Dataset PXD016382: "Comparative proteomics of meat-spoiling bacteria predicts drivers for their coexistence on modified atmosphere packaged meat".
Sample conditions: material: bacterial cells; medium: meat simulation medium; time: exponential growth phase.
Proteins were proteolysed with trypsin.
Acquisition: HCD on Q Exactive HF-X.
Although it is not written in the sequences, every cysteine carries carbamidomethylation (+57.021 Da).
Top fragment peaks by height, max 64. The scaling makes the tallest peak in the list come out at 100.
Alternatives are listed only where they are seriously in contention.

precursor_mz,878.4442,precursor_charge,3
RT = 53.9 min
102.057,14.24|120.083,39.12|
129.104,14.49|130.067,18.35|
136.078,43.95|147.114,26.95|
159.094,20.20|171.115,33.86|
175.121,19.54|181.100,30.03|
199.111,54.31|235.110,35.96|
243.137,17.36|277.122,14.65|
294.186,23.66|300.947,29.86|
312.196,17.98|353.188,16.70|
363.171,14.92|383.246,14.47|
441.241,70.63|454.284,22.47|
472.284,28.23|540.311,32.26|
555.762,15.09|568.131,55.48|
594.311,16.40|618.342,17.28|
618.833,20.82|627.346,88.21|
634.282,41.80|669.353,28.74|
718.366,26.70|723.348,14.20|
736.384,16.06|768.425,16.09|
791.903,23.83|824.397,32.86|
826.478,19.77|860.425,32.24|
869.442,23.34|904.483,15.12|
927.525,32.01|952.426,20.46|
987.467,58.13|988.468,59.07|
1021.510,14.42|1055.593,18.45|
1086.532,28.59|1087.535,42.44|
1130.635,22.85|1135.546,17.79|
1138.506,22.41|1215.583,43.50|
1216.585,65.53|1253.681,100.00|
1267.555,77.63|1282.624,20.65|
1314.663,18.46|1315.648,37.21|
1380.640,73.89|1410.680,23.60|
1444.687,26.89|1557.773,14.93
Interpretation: FEDFRQEWEIPTQTCVLAHVK
Conf.: 90%
Lower-ranked matches: none found
Modified residues: only the fixed ones | Formula: C119H177N31O35S | Explained intensity: 41% | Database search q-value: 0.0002 | Organism: Carnobacterium maltaromaticum
What each peak is:
mz,ion
102.057,immonium E
120.083,immonium F
129.104,y1-H2O
147.114,y1
159.094,immonium W
277.122,b2
294.186,int IPT-H2O
312.196,int IPT
383.246,y3
441.241,int EIPT
454.284,y4
618.342,y11-H2O(2+)
618.833,y11-NH3(2+)
627.346,y11(2+)
634.282,b9(2+)
826.478,y7
927.525,y8
952.426,b7
1055.593,y9
1138.506,b8
1253.681,y11
1267.555,b9
1380.640,b10